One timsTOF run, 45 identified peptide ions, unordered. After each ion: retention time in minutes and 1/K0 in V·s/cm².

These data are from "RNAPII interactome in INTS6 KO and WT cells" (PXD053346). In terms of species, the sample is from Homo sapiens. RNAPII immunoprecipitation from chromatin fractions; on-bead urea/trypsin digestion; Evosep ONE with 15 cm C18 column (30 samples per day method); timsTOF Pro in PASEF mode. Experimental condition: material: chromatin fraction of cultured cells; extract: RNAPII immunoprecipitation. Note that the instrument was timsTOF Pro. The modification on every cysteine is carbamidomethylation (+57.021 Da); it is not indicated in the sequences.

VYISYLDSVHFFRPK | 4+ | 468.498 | 31.5 min | 0.768
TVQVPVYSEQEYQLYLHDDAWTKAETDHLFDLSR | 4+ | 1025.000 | 37.6 min | 1.097
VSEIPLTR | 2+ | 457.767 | 18.0 min | 0.787
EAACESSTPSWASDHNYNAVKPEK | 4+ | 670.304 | 15.9 min | 0.887
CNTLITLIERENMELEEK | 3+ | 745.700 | 37.8 min | 0.873
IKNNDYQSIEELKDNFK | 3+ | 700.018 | 23.6 min | 0.921
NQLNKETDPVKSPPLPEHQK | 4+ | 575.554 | 12.9 min | 0.862
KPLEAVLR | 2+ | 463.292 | 14.8 min | 0.795
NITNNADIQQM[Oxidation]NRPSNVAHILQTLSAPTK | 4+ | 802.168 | 29.5 min | 0.903
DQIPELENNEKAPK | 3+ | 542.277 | 16.0 min | 0.856
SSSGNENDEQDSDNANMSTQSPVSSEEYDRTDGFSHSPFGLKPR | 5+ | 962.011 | 23.6 min | 1.027
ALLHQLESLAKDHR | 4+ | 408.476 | 22.6 min | 0.693
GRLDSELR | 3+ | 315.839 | 10.6 min | 0.671
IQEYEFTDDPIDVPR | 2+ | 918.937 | 30.2 min | 1.091
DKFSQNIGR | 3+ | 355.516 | 10.6 min | 0.697
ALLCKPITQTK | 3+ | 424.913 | 13.8 min | 0.747
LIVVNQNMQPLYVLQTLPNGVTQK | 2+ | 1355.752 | 42.3 min | 1.375
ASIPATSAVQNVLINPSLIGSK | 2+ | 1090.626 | 37.8 min | 1.231
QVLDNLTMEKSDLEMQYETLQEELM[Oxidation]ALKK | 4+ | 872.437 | 42.2 min | 1.030
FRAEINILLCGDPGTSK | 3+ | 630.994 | 30.6 min | 0.810
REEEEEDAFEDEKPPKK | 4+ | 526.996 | 10.4 min | 0.779
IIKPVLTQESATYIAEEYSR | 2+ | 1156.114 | 29.8 min | 1.245
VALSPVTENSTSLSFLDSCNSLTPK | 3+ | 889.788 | 36.5 min | 1.070
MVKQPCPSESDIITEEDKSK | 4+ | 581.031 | 15.6 min | 0.870
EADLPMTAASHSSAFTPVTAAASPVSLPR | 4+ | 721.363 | 33.9 min | 0.824
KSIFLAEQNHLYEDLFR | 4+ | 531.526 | 32.9 min | 0.783
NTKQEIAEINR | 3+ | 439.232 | 11.2 min | 0.719
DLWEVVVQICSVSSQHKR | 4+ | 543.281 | 40.9 min | 0.787
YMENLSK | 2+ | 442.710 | 11.2 min | 0.798
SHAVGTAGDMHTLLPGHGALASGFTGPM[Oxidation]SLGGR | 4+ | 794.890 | 26.7 min | 1.029
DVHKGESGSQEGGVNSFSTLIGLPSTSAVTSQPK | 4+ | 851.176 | 31.6 min | 1.020
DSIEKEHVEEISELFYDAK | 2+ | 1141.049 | 33.1 min | 1.252
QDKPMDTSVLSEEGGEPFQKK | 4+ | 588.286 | 19.9 min | 0.874
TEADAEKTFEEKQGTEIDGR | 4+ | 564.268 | 14.9 min | 0.845
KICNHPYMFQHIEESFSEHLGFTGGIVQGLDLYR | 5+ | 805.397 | 40.1 min | 0.951
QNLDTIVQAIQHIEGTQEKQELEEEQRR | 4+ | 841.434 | 35.6 min | 1.010
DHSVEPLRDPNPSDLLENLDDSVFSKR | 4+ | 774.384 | 37.7 min | 0.964
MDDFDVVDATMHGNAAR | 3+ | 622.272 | 27.0 min | 0.892
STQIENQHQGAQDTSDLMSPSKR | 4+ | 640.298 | 13.0 min | 0.862
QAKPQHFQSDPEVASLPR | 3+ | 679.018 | 15.5 min | 0.879
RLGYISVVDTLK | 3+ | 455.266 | 27.2 min | 0.761
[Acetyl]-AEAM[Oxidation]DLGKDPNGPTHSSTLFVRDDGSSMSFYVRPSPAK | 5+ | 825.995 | 27.2 min | 1.015
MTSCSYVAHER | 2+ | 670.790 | 9.0 min | 0.947
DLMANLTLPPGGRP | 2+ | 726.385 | 33.6 min | 0.968
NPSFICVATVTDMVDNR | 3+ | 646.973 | 36.9 min | 0.900